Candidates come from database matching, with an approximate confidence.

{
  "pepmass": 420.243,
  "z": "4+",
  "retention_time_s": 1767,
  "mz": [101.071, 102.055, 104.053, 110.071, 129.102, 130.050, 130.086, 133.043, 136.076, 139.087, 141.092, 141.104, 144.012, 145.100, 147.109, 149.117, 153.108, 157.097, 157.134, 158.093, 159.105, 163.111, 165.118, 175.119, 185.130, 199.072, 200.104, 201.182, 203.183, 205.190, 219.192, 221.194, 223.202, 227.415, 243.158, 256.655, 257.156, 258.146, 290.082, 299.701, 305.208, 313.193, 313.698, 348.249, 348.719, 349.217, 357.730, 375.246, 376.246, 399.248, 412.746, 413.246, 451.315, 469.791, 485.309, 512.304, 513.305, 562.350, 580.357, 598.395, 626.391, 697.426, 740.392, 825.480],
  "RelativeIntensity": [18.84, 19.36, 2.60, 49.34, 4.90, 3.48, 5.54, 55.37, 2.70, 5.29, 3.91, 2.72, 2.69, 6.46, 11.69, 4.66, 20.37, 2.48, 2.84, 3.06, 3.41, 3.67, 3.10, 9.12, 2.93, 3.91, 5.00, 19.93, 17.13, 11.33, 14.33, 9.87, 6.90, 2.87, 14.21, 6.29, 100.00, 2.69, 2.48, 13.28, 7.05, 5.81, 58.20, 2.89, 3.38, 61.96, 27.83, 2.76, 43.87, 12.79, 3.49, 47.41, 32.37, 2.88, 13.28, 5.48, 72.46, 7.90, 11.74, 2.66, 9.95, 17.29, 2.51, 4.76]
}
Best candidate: (+304.21)-AHIAQLC(+57.02)EK(+304.21)
Conf.: 0.99
Runners-up: -
Molecular formula: C59[13C]14H124N20[15N]2O20S; Monoisotopic mass: 1676.9493 Da; Cleavages seen: 8 of 8
Peak assignments: imm. Q = 101.07; imm. E = 102.06; imm. H = 110.07; imm. C(cam) = 133.04; internal AQ = 200.10; b2^2 = 257.16; b3^2 = 313.70; a1 = 348.25; b4^2 = 349.22; b1 = 376.25; b5^2 = 413.25; y1 = 451.32; b6^2 = 469.79; a2 = 485.31; b2 = 513.31; y2-H2O = 562.35; y2 = 580.36; a3 = 598.40; b3 = 626.39; b4 = 697.43; y3 = 740.39; b5 = 825.48

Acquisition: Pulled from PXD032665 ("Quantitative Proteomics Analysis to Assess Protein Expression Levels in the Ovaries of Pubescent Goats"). Species of origin: Capra hircus. The digest was prepared with trypsin. Acquisition was done on Q Exactive HF.